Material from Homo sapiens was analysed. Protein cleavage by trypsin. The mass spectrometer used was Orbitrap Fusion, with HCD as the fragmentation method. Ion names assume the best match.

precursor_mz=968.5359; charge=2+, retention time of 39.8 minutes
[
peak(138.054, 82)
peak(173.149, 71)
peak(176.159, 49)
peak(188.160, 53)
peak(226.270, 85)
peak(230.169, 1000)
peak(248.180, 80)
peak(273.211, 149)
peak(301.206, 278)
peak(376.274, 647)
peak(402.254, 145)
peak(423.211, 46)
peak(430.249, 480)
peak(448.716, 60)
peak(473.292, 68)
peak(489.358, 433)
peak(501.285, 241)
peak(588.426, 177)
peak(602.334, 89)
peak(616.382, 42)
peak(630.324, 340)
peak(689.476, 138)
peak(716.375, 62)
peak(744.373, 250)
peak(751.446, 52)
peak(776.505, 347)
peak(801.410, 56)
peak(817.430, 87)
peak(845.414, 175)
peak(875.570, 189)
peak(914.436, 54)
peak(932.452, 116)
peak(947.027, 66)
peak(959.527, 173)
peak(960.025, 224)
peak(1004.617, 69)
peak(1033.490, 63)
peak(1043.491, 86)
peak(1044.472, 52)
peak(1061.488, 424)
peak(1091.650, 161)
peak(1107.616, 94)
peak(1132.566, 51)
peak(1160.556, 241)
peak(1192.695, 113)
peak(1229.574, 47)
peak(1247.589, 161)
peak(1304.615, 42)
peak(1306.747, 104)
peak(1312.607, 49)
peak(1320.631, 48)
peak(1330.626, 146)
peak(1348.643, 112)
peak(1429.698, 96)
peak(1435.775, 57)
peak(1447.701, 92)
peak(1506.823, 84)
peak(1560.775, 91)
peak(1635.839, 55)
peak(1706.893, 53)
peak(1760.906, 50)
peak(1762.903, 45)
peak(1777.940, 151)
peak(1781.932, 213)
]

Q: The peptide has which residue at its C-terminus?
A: Lysine, K.

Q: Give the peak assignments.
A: 376.27 y1 +K(tmt); 489.36 y2 +L; 588.43 y3 +V; 689.48 y4 +T; 776.51 y5 +S; 875.57 y6 +V; 1004.62 y7 +E; 1091.65 y8 +S; 1192.70 y9 +T; 1306.75 y10 +N; 1435.78 y11 +E; 1506.82 y12 +A; 1635.84 y13 +E; 301.21 b1 +(tmt)-A; 430.25 b2 +E; 501.29 b3 +A; 630.32 b4 +E; 744.37 b5 +N; 845.41 b6 +T; 932.45 b7 +S; 1061.49 b8 +E; 1160.56 b9 +V; 1247.59 b10 +S; 1348.64 b11 +T; 1447.70 b12 +V; 1560.78 b13 +L; 914.44 b7-H2O; 1043.49 b8-H2O; 1044.47 b8-NH3; 1229.57 b10-H2O; 1330.63 b11-H2O; 1429.70 b12-H2O; 273.21 a1; 402.25 a2; 473.29 a3; 602.33 a4; 716.38 a5; 1033.49 a8; 1132.57 a9; 959.53 precursor-H2O(2+); 960.03 precursor-NH3(2+); 230.17 intact tag

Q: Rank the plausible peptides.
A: {"(tmt)-AEAENTSEVSTVLK(tmt)": "confident, 99%"}

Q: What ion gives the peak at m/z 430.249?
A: Peak m/z 430.249 -> b2: the first 2 residues (AE), charge 1+.

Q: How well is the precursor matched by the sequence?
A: Calculated m/z 968.5356 implies an error of +0.3 ppm.

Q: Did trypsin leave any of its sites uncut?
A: Count: 0.

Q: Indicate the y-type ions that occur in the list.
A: y1, y2, y3, y4, y5, y6, y7, y8, y9, y10, y11, y12 and y13.